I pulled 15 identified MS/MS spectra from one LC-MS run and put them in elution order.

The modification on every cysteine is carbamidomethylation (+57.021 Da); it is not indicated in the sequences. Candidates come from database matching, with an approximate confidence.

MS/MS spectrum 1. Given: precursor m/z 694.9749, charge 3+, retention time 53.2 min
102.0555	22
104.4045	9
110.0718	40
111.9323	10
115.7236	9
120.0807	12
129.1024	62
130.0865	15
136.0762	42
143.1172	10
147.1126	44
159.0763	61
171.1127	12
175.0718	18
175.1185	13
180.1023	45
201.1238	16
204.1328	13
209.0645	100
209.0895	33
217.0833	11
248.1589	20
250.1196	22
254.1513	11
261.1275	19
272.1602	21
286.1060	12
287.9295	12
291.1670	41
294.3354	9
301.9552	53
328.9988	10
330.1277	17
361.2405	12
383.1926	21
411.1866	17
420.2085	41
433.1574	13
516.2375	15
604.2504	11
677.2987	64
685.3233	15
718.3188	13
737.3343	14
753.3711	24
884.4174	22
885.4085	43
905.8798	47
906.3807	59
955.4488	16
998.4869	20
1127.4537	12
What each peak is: y(1)+ +K (147.1126), y(2)+ +G (204.1328), y(3)+ +S (291.1670), y(4)+ +E (420.2085), y(8)+ (885.4085), y(9)+ +I (998.4869), y(17)++ (905.8798), b(2)+ +TG (159.0763), b(3)+ +L (272.1602), y(1)-H2O+ (129.1024), y(1)-NH3+ (130.0865), b(3)-H2O+ (254.1513), imm E (102.0555), imm H (110.0718), imm Y (136.0762), y(17)++ 13C (906.3807)
Rank 1: TGLGGM(+15.99)DN(+0.98)GYTIDHNVESGK picked at isotope +1 (confidence 0.90)

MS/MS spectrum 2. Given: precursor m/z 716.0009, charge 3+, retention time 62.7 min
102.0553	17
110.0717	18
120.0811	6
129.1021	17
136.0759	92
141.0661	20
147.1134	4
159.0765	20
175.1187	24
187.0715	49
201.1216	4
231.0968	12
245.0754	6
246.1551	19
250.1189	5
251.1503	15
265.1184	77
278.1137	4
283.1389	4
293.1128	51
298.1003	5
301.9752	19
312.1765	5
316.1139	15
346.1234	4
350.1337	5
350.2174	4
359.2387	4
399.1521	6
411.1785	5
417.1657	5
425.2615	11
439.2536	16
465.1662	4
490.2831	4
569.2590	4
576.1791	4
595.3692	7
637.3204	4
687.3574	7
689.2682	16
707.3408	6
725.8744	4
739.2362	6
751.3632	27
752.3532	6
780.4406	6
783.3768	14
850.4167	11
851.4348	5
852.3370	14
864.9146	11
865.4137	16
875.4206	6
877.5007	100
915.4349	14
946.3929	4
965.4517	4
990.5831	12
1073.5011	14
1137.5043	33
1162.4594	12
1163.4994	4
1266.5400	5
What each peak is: y(1)+ +R (175.1187), y(2)+ +H (312.1765), y(3)+ +L (425.2615), y(5)+ +AV (595.3692), y(7)+ +GQ (780.4406), y(8)+ +P (877.5007), y(8)++ (439.2536), y(9)+ +I (990.5831), y(12)++ +YCH (725.8744), y(13)++ +D (783.3768), y(14)++ +Y (864.9146), y(15)++ +T (915.4349), b(2)+ +AD (187.0715), b(3)+ +E (316.1139), b(4)+ +T (417.1657), b(3)-H2O+ (298.1003), b(4)-H2O+ (399.1521), a(2)+ (159.0765), int ET (231.0968), int DE (245.0754), int HI (251.1503), int TY (265.1184), int PGQ (283.1389), int DET (346.1234), int VLH (350.2174), int CHI (411.1785), imm E (102.0553), imm H (110.0717), imm Y (136.0759), y(14)++ 13C (865.4137)
Rank 1: ADETYDYCHIPGQAVLHR picked at isotope +1 (confidence 0.99)

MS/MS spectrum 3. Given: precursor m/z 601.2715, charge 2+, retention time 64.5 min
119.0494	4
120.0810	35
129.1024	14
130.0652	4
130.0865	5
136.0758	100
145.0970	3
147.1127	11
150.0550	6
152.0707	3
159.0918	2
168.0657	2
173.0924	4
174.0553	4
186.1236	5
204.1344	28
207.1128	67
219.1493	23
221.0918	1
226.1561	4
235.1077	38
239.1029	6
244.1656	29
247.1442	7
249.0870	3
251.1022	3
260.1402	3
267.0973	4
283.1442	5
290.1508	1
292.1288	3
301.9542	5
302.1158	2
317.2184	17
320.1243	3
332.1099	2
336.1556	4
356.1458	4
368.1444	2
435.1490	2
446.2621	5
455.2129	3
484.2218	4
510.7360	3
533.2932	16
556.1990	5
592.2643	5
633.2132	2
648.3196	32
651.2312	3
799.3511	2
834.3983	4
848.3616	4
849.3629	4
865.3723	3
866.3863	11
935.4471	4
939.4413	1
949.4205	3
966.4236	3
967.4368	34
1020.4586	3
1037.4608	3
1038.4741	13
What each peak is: y(1)+ +K (147.1127), y(2)+ +G (204.1344), y(3)+ +L (317.2184), y(4)+ +E (446.2621), y(5)+ +S (533.2932), y(6)+ +D (648.3196), y(7)+ +W(+31.99) (866.3863), y(8)+ +T (967.4368), y(8)++ (484.2218), y(9)+ +A (1038.4741), b(2)+ +YA (235.1077), b(3)+ +T (336.1556), y(1)-H2O+ (129.1024), y(1)-NH3+ (130.0865), y(2)-H2O+ (186.1236), y(7)-NH3+ (849.3629), y(8)-H2O+ (949.4205), y(9)-H2O+ (1020.4586), y(9)-H2O++ (510.7360), a(2)+ (207.1128), precursor-H2O++ (592.2643), int AT-CO (145.0970), int AT (173.0924), int TW(+31.99)-CO (292.1288), int TW(+31.99)-H2O (302.1158), int TW(+31.99) (320.1243), int DSE (332.1099), int TW(+31.99)D (435.1490), imm Y (136.0758), imm W (159.0918)
Rank 1: YATW(+31.99)DSELGK (confidence 0.90)

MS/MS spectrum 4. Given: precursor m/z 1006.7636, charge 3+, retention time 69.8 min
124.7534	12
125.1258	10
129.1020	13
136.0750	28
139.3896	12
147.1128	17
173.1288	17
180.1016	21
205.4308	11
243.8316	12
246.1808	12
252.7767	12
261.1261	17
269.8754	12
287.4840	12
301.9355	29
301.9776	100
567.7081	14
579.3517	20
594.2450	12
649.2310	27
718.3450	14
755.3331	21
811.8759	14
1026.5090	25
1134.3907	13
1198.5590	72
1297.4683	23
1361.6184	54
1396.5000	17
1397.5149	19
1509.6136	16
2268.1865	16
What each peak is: y(1)+ +K (147.1128), y(2)+ +V (246.1808), y(5)+ +GYL (579.3517), y(10)+ (1026.5090), y(12)+ +GD (1198.5590), y(13)+ +Y (1361.6184), b(10)+ (1134.3907), b(10)++ (567.7081), b(11)+ +Y (1297.4683), b(11)++ (649.2310), b(13)+ +VI (1509.6136), y(1)-H2O+ (129.1020), int IM(+15.99) (261.1261), imm Y (136.0750)
Rank 1: SECHSGSTCQYVIM(+15.99)YGDGSSTN(+0.98)GYLVK picked at isotope +1 (confidence 0.90)

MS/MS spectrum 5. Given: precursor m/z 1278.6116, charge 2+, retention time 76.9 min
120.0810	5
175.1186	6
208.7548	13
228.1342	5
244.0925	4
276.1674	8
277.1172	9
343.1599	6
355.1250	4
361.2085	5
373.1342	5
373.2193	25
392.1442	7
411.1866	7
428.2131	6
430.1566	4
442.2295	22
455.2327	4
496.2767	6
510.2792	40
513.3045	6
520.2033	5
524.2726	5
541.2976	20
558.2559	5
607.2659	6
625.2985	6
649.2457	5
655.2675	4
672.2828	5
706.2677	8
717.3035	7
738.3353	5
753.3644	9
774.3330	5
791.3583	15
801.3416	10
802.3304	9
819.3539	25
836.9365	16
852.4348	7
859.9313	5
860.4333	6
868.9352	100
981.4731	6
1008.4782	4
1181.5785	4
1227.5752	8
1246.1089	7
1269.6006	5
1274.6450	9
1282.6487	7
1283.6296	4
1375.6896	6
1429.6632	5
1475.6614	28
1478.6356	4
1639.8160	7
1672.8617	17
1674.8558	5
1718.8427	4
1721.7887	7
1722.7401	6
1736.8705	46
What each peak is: y(1)+ +R (175.1186), y(2)+ +T (276.1674), y(3)+ +P (373.2193), y(4)+ +H (510.2792), y(5)+ +D (625.2985), y(6)+ +Q (753.3644), y(7)+ +V (852.4348), y(8)+ +E (981.4731), y(10)+ +SL (1181.5785), y(11)+ +T (1282.6487), y(12)+ +M(+15.99) (1429.6632), y(14)+ +PI (1639.8160), y(15)+ +P (1736.8705), y(15)++ (868.9352), b(2)+ +FE (277.1172), b(3)+ +D (392.1442), b(4)+ +Q (520.2033), b(5)+ +E (649.2457), b(6)+ +G (706.2677), b(7)+ +L (819.3539), y(15)-CH4SO+ (1672.8617), y(15)-H2O+ (1718.8427), y(15)-CH4SO++ (836.9365), y(15)-H2O++ (859.9313), y(15)-NH3++ (860.4333), b(7)-H2O+ (801.3416), b(7)-NH3+ (802.3304), a(7)+ (791.3583), precursor-CH4SO++ (1246.1089), precursor-NH3++ (1269.6006), int VQ (228.1342), int DQ (244.0925), int VQD (343.1599), int EDQ-H2O (355.1250), int EDQ (373.1342), int QEGL (428.2131), int DQEG (430.1566), int PPIM(+15.99) (455.2327), imm F (120.0810)
Rank 1: FEDQEGLPPIM(+15.99)TSLEVQDHPTR picked at isotope +1 (confidence 0.99)

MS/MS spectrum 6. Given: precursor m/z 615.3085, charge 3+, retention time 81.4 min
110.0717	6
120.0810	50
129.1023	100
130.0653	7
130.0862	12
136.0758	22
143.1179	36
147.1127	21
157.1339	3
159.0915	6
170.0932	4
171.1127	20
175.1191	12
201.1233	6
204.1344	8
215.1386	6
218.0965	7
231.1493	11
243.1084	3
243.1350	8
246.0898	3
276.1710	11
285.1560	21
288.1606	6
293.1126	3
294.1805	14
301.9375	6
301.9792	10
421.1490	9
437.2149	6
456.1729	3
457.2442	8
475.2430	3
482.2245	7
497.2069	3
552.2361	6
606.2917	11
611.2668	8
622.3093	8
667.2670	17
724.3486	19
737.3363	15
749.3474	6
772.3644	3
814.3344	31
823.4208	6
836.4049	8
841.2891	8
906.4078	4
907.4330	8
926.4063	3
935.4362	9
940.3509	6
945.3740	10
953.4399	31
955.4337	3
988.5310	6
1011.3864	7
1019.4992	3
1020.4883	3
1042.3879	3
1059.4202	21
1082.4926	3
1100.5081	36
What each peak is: y(1)+ +K (147.1127), y(2)+ +G (204.1344), y(4)+ +YD (482.2245), y(5)+ +E (611.2668), y(6)+ +I (724.3486), y(7)+ +V (823.4208), b(5)+ (606.2917), b(7)+ +WN (906.4078), b(8)+ +L (1019.4992), y(1)-H2O+ (129.1023), y(1)-NH3+ (130.0862), imm Y (136.0758), imm W (159.0915)
Rank 1: KAYENWNLVIEYDGK picked at isotope +2 (confidence 0.99)

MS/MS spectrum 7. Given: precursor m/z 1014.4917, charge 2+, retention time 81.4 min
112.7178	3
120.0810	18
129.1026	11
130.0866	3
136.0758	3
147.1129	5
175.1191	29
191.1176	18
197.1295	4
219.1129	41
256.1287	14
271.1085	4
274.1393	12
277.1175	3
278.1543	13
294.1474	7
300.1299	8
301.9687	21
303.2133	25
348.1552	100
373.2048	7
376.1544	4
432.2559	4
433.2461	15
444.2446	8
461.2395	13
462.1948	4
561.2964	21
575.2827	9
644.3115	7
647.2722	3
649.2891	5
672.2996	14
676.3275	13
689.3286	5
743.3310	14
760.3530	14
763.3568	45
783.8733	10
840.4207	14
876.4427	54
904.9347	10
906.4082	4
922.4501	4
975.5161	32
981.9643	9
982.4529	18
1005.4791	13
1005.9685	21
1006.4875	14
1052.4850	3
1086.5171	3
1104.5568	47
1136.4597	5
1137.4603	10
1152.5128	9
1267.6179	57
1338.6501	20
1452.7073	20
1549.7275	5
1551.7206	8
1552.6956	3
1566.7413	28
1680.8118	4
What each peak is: y(1)+ +R (175.1191), y(2)+ +K (303.2133), y(3)+ +E (432.2559), y(4)+ +E (561.2964), y(5)+ +D (676.3275), y(6)+ +S (763.3568), y(7)+ +L (876.4427), y(8)+ +V (975.5161), y(9)+ +E (1104.5568), y(10)+ +Y (1267.6179), y(11)+ +A (1338.6501), y(12)+ +N (1452.7073), y(13)+ +N (1566.7413), y(13)++ (783.8733), y(14)++ +I (840.4207), y(15)++ +E (904.9347), b(2)+ +FA (219.1129), b(3)+ +E (348.1552), b(4)+ +I (461.2395), b(5)+ +N (575.2827), b(6)+ +N (689.3286), b(7)+ +A (760.3530), y(13)-NH3+ (1549.7275), b(6)-NH3+ (672.2996), b(7)-NH3+ (743.3310), b(8)-NH3+ (906.4082), a(2)+ (191.1176), a(4)+ (433.2461), precursor-NH3++ (1005.4791), int NNA (300.1299), imm F (120.0810), imm Y (136.0758)
Rank 1: FAEINNAYEVLSDEEKR picked at isotope +1 (confidence 0.99)

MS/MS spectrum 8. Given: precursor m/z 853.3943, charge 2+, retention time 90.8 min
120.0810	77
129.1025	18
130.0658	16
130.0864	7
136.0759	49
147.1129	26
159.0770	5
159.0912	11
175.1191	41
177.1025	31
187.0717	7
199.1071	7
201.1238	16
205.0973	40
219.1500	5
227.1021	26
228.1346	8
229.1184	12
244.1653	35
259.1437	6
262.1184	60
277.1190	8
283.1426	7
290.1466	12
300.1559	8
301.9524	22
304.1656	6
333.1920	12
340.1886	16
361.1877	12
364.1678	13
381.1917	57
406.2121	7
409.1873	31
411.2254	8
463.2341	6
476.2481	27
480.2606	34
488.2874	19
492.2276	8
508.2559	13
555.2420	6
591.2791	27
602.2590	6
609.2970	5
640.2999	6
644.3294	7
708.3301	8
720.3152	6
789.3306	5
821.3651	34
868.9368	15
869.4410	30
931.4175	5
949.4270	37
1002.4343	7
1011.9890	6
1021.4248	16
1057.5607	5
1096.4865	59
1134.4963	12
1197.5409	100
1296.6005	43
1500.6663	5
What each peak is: y(1)+ +R (175.1191), y(2)+ +D (290.1466), y(4)+ +SV (476.2481), y(5)+ +D (591.2791), y(6)+ +E (720.3152), y(7)+ +T (821.3651), y(8)+ +Q (949.4270), y(9)+ +F (1096.4865), y(10)+ +T (1197.5409), y(11)+ +V (1296.6005), b(2)+ +GF (205.0973), b(3)+ +G (262.1184), b(4)+ +F (409.1873), b(5)+ +V (508.2559), b(6)+ +T (609.2970), y(8)-H2O+ (931.4175), y(11)-NH3++ (640.2999), a(2)+ (177.1025), a(4)+ (381.1917), a(5)+ (480.2606), int VT (201.1238), int GFV (304.1656), imm F (120.0810)
Rank 1: GFGFVTFQTEDSVDR picked at isotope +1 (confidence 0.99)

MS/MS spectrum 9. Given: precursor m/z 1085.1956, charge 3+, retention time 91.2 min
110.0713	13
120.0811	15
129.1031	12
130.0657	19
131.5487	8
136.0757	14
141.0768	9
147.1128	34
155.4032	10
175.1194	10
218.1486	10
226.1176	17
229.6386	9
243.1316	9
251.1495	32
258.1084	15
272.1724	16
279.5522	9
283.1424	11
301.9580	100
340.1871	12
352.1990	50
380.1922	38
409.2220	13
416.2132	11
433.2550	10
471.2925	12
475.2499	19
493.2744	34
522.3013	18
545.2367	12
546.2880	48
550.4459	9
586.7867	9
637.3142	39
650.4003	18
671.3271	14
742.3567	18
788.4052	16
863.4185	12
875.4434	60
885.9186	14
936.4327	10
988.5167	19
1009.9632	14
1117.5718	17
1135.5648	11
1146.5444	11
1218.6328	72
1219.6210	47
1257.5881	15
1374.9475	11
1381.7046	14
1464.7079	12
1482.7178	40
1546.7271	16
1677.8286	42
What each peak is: y(1)+ +K (147.1128), y(2)+ +A (218.1486), y(4)+ +EQ (475.2499), y(5)+ +A (546.2880), y(7)+ +EI (788.4052), y(8)+ +S (875.4434), y(9)+ +L (988.5167), y(10)+ +E (1117.5718), y(11)+ +T (1218.6328), y(12)+ +Y (1381.7046), y(13)+ +T (1482.7178), b(3)+ +TLH (352.1990), b(4)+ +G (409.2220), b(5)+ +L (522.3013), b(6)+ +K (650.4003), b(13)++ (742.3567), b(16)++ +DTA (885.9186), b(17)++ +T (936.4327), y(1)-H2O+ (129.1031), y(13)-H2O+ (1464.7079), int EL (243.1316), int LH (251.1495), int EQ (258.1084), imm H (110.0713), imm F (120.0811), imm Y (136.0757)
Rank 1: TLHGLKPPESM(+15.99)FEDTATYTELSEIAEQAK picked at isotope +1 (confidence 0.98)

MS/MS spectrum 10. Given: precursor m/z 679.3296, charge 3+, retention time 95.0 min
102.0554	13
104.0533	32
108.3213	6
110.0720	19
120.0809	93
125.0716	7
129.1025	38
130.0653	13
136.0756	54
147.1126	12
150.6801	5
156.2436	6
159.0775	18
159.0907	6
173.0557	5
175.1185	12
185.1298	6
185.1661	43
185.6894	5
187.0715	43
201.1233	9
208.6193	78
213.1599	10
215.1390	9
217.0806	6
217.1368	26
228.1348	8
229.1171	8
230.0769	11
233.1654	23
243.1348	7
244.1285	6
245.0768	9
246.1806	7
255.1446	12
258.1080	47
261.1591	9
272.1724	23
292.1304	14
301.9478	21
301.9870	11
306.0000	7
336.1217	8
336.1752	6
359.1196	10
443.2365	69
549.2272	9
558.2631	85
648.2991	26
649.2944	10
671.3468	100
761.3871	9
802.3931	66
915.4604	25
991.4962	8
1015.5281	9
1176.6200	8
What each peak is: y(1)+ +R (175.1185), y(2)+ +P (272.1724), y(4)+ +GN (443.2365), y(5)+ +D (558.2631), y(6)+ +L (671.3468), y(6)++ (336.1752), y(7)+ +M (802.3931), y(8)+ +L (915.4604), b(2)+ +DA (187.0715), b(3)+ +A (258.1080), b(5)+ +YQ (549.2272), b(6)+ +V (648.2991), b(7)+ +I (761.3871), y(2)-NH3+ (255.1446), a(2)+ (159.0775), int DG (173.0557), int VI-CO (185.1661), int LD-CO (201.1233), int VI (213.1599), int EL-CO (215.1390), int DE-CO (217.0806), int QV (228.1348), int LD (229.1171), int ND (230.0769), int EL (243.1348), int DE (245.0768), int YQ (292.1304), int NDE (359.1196), imm E (102.0554), imm M (104.0533), imm Y (136.0756)
Rank 1: DAAYQVINDELMLDGNPR picked at isotope +2 (confidence 0.98)

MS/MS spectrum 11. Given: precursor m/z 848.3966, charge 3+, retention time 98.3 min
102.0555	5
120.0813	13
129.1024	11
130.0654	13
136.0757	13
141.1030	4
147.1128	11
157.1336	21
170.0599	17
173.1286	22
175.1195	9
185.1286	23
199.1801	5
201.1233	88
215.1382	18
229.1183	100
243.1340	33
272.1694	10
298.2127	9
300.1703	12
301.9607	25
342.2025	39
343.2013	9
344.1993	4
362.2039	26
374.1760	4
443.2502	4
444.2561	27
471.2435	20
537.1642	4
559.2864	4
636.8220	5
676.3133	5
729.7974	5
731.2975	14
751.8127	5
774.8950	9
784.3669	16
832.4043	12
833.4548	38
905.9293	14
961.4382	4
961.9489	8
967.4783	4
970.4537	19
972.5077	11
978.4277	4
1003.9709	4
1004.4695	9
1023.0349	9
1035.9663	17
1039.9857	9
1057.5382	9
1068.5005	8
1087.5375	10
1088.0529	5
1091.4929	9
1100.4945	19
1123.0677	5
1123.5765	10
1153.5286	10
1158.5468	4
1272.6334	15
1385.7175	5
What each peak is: y(1)+ +K (147.1128), y(4)+ +GGT (362.2039), y(8)+ (833.4548), y(10)+ +SH (1057.5382), y(12)+ +NT (1272.6334), y(12)++ (636.8220), y(13)+ +I (1385.7175), y(14)++ +Y (774.8950), y(15)++ +D (832.4043), y(16)++ +M(+15.99) (905.9293), y(17)++ +E (970.4537), y(18)++ +M (1035.9663), y(19)++ +E (1100.4945), b(2)+ +DL (229.1183), b(3)+ +I (342.2025), b(4)+ +E (471.2435), y(1)-H2O+ (129.1024), y(17)-H2O++ (961.4382), y(18)-CH4SO++ (1003.9709), y(19)-H2O++ (1091.4929), a(2)+ (201.1233), a(4)+ (443.2502), int IE-CO (215.1382), int IE (243.1340), int IEM (374.1760), imm E (102.0555), imm F (120.0813), imm Y (136.0757), y(18)-CH4SO++ 13C (1004.4695)
Rank 1: DLIEMEM(+15.99)DYINTSHPNFIGGTK picked at isotope +2 (confidence 0.98)

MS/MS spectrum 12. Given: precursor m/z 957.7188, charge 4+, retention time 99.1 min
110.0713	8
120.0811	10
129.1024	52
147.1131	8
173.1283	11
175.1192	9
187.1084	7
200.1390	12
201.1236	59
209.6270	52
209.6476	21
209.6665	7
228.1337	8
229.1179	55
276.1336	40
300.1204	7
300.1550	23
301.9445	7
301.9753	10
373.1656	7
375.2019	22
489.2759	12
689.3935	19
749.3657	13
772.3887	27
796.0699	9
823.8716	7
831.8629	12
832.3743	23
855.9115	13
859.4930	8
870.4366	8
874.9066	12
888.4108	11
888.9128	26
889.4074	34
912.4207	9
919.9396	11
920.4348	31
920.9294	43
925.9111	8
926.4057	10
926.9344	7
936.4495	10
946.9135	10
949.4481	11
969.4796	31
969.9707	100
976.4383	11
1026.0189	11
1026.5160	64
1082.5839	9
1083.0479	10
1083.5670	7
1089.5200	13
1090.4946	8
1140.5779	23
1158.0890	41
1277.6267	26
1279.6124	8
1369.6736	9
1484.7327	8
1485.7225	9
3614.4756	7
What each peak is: y(1)+ +R (175.1192), y(5)+ (489.2759), y(7)+ +SI (689.3935), y(9)+ +GI (859.4930), y(17)++ (855.9115), y(18)++ +E (920.4348), y(19)++ +V (969.9707), y(20)++ +I (1026.5160), y(21)++ +L (1083.0479), y(27)++ (1369.6736), b(8)+ (889.4074), b(9)+ +S (976.4383), b(10)+ +I (1089.5200), b(16)++ (831.8629), b(17)++ +L (888.4108), b(18)-NH3++ (936.4495), imm H (110.0713), b(17)++ 13C (888.9128), y(18)++ 13C (920.9294)
Rank 1: IKTGDDCVSIGDGTENLIVEN(+0.98)VECGPGHGISIGSLGR picked at isotope +1 (confidence 0.90)

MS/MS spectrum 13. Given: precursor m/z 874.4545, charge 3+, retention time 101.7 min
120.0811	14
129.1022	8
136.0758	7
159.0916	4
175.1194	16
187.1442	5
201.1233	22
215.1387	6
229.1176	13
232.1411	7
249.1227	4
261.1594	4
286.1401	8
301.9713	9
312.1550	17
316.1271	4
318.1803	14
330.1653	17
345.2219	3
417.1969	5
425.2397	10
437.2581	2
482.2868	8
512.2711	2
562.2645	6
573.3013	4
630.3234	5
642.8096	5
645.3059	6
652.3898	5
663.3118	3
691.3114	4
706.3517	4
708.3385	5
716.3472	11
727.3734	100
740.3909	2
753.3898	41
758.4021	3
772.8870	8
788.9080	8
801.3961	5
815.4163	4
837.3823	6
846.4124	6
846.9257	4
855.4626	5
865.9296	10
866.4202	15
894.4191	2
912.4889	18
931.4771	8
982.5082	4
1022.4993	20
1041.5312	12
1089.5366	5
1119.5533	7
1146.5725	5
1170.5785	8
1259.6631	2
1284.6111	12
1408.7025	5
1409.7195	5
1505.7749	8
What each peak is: y(1)+ +R (175.1194), y(2)+ +G (232.1411), y(3)+ +I (345.2219), y(4)+ +H (482.2868), y(6)+ +GI (652.3898), y(9)+ +NTD (982.5082), y(13)+ (1408.7025), y(14)+ +P (1505.7749), y(14)++ (753.3898), y(15)++ +A (788.9080), y(16)++ +D (846.4124), y(18)++ +GI (931.4771), b(2)+ +N(+0.98)I (229.1176), b(3)+ +T (330.1653), b(6)+ +LSD (645.3059), b(7)+ +I (758.4021), b(8)+ +G (815.4163), y(6)-NH3++ (318.1803), b(3)-H2O+ (312.1550), b(4)-H2O+ (425.2397), b(5)-H2O+ (512.2711), b(7)-H2O+ (740.3909), a(2)+ (201.1233), int DIG (286.1401), int TLSD (417.1969)
Rank 1: N(+0.98)ITLSDIGIDAPPESLNTDGIHIGR picked at isotope +2 (confidence 0.90)

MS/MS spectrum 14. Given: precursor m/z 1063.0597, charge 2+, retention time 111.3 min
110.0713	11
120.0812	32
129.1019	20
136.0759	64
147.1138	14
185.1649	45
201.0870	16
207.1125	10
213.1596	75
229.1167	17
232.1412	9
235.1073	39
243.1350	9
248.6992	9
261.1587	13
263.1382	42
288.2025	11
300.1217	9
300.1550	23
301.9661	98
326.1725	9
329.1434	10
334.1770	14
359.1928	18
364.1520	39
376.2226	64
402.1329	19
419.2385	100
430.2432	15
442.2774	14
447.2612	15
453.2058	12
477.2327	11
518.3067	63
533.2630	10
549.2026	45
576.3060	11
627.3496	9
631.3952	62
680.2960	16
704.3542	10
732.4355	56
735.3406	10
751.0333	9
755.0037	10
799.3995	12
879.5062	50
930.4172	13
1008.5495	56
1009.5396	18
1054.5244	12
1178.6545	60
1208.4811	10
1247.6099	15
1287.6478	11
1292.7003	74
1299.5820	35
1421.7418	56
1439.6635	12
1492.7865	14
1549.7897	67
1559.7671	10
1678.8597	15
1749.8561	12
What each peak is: y(2)+ +PF (263.1382), y(3)+ +R (419.2385), y(4)+ +V (518.3067), y(5)+ +I (631.3952), y(6)+ +T (732.4355), y(7)+ +F (879.5062), y(8)+ +E (1008.5495), y(10)+ +GL (1178.6545), y(11)+ +N (1292.7003), y(12)+ +E (1421.7418), y(13)+ +A (1492.7865), y(14)+ +G (1549.7897), y(15)+ +E (1678.8597), y(16)+ +A (1749.8561), b(2)+ +LV (213.1596), b(3)+ +Y (376.2226), b(4)+ +A (447.2612), b(5)+ +E (576.3060), b(7)+ +GA (704.3542), b(9)-NH3+ (930.4172), a(2)+ (185.1649), precursor-NH3++ (1054.5244), int AE (201.0870), int YA-CO (207.1125), int YA (235.1073), int LE (243.1350), int GLE (300.1550), int AEGA (329.1434), int VYA (334.1770), int YAE (364.1520), imm F (120.0812), imm Y (136.0759)
Rank 1: LVYAEGAENGLEFTIVRPF (confidence 0.99)

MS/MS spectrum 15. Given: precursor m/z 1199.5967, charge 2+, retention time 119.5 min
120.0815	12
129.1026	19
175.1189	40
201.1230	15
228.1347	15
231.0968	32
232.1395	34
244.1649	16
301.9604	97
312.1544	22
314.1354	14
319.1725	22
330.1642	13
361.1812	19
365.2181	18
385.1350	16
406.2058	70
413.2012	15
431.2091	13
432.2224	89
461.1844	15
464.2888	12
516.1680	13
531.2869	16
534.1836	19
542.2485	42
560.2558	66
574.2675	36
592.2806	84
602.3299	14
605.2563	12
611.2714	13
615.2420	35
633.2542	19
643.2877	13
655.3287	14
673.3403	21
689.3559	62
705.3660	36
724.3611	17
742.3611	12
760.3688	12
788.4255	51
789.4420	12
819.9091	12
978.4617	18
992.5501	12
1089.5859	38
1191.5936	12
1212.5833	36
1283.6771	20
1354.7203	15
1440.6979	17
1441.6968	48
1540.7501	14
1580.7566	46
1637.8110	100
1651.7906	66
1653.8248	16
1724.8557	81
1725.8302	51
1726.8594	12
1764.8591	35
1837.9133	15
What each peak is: y(1)+ +R (175.1189), y(3)+ +GS (319.1725), y(4)+ +S (406.2058), y(5)+ +W (592.2806), y(6)+ +I (705.3660), y(8)+ +SW (978.4617), y(10)+ +FS (1212.5833), y(12)+ +TQ (1441.6968), y(13)+ +V (1540.7501), y(14)+ +P (1637.8110), y(15)+ +S (1724.8557), y(16)+ +I (1837.9133), b(2)+ +VT (201.1230), b(3)+ +E (330.1642), b(4)+ +T (431.2091), b(5)+ +E (560.2558), b(6)+ +I (673.3403), b(7)+ +S (760.3688), y(5)-H2O+ (574.2675), b(3)-H2O+ (312.1544), b(4)-H2O+ (413.2012), b(5)-H2O+ (542.2485), b(6)-H2O+ (655.3287), b(7)-H2O+ (742.3611), int TE (231.0968), int TETE (461.1844), imm F (120.0815)
Rank 1: VTETEISPVTQFSSWIWSGSR picked at isotope +1 (confidence 0.99)

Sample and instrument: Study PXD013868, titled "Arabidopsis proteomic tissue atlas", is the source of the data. Organism: Arabidopsis thaliana. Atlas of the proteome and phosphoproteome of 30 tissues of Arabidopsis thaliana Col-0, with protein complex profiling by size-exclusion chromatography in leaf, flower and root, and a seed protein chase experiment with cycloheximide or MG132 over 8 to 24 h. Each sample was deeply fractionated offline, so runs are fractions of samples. Sample conditions: strain: Columbia-0; genotype: wild type. Proteolytic enzyme: trypsin. Precursors were fragmented using HCD; instrument: Q Exactive HF.